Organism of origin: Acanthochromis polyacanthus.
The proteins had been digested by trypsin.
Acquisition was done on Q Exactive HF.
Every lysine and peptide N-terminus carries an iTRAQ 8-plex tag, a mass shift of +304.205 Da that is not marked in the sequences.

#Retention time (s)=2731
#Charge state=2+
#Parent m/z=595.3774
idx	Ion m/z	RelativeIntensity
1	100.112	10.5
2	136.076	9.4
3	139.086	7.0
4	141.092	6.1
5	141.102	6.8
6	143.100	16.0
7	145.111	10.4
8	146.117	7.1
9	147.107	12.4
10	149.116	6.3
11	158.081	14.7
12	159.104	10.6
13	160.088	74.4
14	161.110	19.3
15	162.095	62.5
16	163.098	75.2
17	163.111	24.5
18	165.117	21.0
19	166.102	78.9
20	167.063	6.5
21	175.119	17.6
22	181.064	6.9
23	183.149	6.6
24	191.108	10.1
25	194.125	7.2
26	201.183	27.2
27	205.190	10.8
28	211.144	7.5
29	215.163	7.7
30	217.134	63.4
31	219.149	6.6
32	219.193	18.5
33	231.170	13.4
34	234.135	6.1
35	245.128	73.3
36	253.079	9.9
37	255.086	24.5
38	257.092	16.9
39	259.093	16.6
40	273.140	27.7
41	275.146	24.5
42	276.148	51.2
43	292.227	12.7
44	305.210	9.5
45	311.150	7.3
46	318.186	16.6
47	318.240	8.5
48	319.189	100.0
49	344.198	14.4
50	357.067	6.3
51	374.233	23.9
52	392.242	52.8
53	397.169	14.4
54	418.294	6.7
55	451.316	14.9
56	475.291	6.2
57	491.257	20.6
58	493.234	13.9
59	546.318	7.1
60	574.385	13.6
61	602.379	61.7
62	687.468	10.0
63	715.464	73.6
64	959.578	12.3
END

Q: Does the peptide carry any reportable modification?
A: The answer is no.

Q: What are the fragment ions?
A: y2 +VL = 231.170 | y4 +PF = 475.291 | b1 +S = 392.242 | b3 +PI = 602.379 | b4 +L = 715.464 | b6 +PF = 959.578 | a3 = 574.385 | a4 = 687.468 | whole tag = 305.210

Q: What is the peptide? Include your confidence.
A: SPILPFVL
Confidence: 95%

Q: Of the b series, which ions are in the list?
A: b1, b3, b4 and b6.

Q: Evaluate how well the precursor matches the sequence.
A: The error is -1.9 ppm, given a calculated m/z of 595.3785.

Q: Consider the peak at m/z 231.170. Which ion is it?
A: The signal at m/z 231.170 corresponds to y2, namely the last 2 residues (VL), charge 1+.

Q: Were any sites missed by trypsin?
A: No missed sites.